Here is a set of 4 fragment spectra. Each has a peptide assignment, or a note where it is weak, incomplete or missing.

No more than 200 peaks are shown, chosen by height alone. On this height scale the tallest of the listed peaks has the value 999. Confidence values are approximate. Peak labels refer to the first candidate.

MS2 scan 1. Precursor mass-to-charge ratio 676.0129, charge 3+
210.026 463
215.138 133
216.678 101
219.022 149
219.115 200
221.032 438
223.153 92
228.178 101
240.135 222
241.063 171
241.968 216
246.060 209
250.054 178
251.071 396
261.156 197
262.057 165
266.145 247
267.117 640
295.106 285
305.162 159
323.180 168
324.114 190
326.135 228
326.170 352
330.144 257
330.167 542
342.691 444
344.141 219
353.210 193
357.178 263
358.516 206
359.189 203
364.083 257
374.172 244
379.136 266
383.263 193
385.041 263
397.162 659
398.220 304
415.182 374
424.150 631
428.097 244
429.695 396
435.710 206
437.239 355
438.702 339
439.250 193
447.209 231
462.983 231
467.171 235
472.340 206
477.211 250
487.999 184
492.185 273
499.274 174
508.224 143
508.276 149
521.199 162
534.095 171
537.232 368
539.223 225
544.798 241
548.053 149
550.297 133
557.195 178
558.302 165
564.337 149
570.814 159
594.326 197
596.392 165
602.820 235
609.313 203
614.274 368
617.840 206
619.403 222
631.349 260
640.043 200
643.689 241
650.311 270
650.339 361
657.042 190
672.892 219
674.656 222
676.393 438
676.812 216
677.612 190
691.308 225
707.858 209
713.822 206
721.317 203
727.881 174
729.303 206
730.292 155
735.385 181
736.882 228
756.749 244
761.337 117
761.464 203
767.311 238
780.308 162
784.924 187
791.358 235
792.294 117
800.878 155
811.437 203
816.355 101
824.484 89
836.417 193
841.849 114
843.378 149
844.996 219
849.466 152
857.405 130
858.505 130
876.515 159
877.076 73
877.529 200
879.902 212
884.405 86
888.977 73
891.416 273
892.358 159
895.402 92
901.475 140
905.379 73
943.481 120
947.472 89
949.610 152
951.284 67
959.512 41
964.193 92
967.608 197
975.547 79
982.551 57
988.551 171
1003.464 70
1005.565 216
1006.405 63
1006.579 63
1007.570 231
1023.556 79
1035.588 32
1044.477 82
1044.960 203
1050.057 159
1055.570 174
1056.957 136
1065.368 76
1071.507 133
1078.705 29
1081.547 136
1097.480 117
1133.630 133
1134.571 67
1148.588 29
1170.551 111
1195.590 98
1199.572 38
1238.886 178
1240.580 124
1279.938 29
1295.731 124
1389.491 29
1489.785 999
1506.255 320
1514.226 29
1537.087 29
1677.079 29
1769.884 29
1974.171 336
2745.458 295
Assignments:
mz,ion
472.340,y4
619.403,y5 +F
876.515,y8 +DAA
1005.565,y9 +E
1133.630,y10 +Q
617.840,y11^2 +T
1489.785,y14 +PGT
295.106,b2 +YM
424.150,b3 +E
537.232,b4 +I
691.308,b6 +PG
858.505,y8-H2O
988.551,y9-NH3
558.302,y10-H2O^2
609.313,y11-NH3^2
736.882,y14-NH3^2
1003.464,b9-H2O
267.117,a2
Peptide matches:
  YMEIPGTTQEDAAFLLVK [90%]
Protein: Protein SOV1, mitochondrial (SOV1, Q04748)

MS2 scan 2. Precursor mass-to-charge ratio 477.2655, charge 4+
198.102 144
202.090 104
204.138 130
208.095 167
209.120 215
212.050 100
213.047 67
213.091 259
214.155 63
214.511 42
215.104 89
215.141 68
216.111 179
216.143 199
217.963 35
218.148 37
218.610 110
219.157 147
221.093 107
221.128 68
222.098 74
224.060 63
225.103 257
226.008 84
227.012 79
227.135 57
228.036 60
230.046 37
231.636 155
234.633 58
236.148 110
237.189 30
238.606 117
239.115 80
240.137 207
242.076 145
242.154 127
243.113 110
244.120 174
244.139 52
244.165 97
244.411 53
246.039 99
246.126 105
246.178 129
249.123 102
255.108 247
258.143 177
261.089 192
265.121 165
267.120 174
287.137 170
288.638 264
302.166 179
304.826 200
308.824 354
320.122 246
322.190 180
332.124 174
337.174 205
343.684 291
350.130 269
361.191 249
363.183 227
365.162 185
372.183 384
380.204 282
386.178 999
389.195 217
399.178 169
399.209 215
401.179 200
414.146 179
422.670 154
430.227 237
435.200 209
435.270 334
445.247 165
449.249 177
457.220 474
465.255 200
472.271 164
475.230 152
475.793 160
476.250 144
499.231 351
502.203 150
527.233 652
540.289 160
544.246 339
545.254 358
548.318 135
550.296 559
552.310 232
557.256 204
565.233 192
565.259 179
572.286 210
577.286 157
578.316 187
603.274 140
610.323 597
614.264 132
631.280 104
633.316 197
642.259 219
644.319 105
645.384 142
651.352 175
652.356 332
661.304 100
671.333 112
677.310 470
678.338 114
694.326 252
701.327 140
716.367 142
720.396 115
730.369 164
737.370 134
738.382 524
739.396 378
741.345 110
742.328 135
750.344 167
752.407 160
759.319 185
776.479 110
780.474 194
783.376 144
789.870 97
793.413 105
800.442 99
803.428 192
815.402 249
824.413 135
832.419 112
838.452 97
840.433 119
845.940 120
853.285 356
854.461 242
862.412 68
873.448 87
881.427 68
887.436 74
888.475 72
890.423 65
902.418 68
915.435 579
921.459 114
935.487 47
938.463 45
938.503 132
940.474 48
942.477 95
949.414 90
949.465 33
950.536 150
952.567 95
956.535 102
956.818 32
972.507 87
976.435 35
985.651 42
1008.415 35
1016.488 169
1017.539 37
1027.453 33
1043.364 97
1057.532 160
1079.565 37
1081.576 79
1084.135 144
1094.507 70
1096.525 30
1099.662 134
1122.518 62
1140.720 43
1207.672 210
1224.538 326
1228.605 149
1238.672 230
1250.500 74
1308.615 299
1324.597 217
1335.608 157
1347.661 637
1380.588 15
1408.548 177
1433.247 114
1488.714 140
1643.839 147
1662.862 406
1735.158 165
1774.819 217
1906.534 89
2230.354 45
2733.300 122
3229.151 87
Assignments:
mz,ion
610.323,y5
738.382,y6 +Q
950.536,y8 +LV
1079.565,y9 +E
540.289,y9^2
1207.672,y10 +K
840.433,y14^2
449.249,y3-NH3
552.310,b5-H2O
793.413,b14-H2O^2
Peptide matches:
  ILQNTEKELVQGSYRK [90%]
Protein: Membrane-anchored lipid-binding protein LAM1 (LAM1, P38851)

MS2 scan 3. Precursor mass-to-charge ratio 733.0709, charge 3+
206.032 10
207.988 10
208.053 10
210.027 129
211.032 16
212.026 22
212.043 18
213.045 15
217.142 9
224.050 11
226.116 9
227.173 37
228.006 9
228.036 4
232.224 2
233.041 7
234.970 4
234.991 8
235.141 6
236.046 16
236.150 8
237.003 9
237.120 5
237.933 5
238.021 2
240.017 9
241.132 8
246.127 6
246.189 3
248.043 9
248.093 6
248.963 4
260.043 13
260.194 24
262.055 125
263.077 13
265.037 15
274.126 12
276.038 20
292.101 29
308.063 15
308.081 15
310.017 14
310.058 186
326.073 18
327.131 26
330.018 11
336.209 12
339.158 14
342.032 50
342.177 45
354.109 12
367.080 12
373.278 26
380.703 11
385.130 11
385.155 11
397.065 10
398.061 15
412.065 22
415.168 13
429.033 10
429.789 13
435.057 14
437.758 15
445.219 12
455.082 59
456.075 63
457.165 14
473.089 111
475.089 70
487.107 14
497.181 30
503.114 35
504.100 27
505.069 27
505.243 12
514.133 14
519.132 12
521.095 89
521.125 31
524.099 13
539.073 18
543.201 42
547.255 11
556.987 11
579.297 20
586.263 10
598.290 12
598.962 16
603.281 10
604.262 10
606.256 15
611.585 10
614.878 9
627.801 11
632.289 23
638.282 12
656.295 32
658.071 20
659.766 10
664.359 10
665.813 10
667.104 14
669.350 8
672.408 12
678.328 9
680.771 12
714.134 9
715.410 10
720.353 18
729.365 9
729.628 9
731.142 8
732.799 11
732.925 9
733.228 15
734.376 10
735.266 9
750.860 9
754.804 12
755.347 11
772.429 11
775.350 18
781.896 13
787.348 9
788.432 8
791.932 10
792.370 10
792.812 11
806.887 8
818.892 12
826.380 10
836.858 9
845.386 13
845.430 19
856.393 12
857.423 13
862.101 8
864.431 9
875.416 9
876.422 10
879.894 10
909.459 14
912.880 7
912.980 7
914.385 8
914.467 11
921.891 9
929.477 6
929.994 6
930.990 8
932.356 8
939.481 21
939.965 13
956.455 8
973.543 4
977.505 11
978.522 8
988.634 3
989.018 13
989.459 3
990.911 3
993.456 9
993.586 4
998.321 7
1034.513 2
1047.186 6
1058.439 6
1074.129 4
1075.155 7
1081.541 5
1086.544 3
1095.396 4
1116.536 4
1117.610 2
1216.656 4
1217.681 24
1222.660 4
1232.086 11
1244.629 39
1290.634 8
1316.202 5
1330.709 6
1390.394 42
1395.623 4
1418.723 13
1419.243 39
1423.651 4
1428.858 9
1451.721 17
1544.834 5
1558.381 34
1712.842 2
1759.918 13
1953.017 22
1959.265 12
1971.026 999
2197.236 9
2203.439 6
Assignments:
mz,ion
260.194,y2 +IK
373.278,y3 +L
1216.656,y10
772.429,y13^2 +DIV
1759.918,y15 +DT
1971.026,y17 +PN
227.173,b2 +II
1953.017,y17-H2O
977.505,y17-NH3^2
864.431,b8-H2O
543.201,internal PNDTD
Peptide matches:
  IIPNDTDIVTLEKQDELIK [60%]

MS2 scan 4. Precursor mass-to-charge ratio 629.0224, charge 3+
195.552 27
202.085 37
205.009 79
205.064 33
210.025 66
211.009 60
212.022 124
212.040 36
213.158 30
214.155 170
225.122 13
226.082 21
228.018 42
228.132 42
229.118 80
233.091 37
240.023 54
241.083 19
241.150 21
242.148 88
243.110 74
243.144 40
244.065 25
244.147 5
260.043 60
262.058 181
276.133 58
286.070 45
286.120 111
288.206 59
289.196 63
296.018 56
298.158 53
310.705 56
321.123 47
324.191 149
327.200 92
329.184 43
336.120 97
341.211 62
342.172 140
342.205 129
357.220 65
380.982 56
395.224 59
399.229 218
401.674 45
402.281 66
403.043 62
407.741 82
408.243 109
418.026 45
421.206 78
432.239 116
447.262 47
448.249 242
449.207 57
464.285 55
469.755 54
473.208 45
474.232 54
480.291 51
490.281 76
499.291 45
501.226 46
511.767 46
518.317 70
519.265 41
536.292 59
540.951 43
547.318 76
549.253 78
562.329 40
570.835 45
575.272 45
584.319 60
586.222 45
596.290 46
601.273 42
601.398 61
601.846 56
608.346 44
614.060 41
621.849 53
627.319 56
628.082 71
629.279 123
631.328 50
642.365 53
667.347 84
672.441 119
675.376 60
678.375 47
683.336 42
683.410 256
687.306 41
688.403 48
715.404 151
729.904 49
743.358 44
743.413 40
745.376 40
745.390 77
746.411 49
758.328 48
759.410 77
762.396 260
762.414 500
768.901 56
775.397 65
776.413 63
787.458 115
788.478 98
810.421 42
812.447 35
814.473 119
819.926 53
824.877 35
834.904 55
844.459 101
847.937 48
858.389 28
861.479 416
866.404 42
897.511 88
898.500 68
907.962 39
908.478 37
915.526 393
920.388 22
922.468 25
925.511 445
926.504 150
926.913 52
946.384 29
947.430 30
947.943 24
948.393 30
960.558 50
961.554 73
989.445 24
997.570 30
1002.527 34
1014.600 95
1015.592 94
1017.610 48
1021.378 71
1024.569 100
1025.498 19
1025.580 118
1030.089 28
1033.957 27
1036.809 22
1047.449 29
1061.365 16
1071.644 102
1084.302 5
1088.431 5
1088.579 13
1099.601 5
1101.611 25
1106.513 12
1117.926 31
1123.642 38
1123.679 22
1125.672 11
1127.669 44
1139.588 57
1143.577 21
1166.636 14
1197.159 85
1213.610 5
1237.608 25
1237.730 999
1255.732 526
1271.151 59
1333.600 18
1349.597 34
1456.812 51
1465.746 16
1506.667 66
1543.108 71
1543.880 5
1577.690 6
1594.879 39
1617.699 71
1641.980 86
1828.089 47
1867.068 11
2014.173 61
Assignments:
mz,ion
448.249,y4
547.318,y5 +V
675.376,y6 +Q
762.414,y7 +S
861.479,y8 +V
960.558,y9 +V
243.144,b2 +KN
683.410,b6
342.205,b6^2
399.229,b7^2 +N
925.511,b8 +Q
1024.569,b9 +V
1123.642,b10 +V
562.329,b10^2
329.184,y6-H2O^2
745.390,y7-NH3
844.459,y8-NH3
536.292,y10-NH3^2
642.365,y12-H2O^2
908.478,b8-NH3
897.511,a8
327.200,internal LVN
244.147,b2 iso1
1025.580,b9 iso1
Peptide matches:
  KNLDLVNQVVSQVSSVR [99%]
Protein: Cytochrome B pre-mRNA-processing protein 1 (CBP1, P07252)

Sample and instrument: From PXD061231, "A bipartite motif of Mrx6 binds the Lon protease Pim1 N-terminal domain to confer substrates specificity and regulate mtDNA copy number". Biological source: Saccharomyces cerevisiae. The proteins underwent trypsin digestion. Spectra from impact II. Fragment m/z values are singly charged equivalents where a charge could be assigned, and as recorded otherwise.